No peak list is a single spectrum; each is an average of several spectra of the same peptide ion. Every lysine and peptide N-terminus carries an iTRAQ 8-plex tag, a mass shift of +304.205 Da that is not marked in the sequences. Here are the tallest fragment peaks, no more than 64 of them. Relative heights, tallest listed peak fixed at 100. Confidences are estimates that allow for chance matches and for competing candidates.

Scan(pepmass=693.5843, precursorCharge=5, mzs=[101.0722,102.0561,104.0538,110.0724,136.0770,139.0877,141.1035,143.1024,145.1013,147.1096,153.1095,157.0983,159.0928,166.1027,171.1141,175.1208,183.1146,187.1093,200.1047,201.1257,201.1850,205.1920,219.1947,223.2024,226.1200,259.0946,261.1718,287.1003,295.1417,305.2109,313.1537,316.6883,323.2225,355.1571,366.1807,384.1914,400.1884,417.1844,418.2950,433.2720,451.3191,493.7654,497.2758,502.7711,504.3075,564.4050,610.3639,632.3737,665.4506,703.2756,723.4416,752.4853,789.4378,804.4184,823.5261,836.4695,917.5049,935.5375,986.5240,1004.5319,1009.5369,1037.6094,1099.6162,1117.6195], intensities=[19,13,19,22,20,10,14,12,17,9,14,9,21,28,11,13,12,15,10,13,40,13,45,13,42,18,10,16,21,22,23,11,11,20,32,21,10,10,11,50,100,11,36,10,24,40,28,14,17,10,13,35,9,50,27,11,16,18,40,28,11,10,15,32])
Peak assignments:
101.07 → immonium Q
104.05 → immonium M
287.10 → internal GGGD
295.14 → internal PQS-H2O
305.21 → tag ion
313.15 → internal PQS
384.19 → internal PQSA
417.18 → internal DVAM
433.27 → b1
451.32 → y1
497.28 → internal PQSAL
504.31 → b2
564.41 → y2
610.36 → internal PQSALI
632.37 → b3
665.45 → y3
752.49 → y4
804.42 → b5
823.53 → y5
917.50 → b6
986.52 → b7-H2O
1004.53 → b7
1037.61 → y7
1099.62 → b8-H2O
1117.62 → b8
Proposed peptide: QAQGDISIPQSALIIGGGDVAMDVASTLK
Reliability: 90%
Other candidates: none in contention
Bond coverage: 13 of 28; Protein: NAD-dependent dihydropyrimidine dehydrogenase subunit PreT (preT, P76440)

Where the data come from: Sample species: Escherichia coli. MS2 fragmentation method: HCD.